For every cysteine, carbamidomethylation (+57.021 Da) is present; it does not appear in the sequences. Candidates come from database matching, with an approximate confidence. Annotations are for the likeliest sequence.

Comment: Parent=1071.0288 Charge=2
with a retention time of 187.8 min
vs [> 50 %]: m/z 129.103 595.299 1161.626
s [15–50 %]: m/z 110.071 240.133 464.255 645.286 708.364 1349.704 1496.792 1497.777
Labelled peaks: 129.103 y1-H2O, 240.133 b2-H2O, 464.255 y4, 595.299 y5, 708.364 y6, 1161.626 y11, 1349.704 y13, 1496.792 y14
Match: KEEEEFSTGPLSVLMMSVK, 0.90
Monoisotopic mass: 2140.0432 Da | Error: -0.1 ppm | Intensity explained: 78% | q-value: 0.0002 | Precursor neutral mass: 2140.043 Da

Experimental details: Protease used: trypsin. The mass spectrometer used for acquisition was Q Exactive.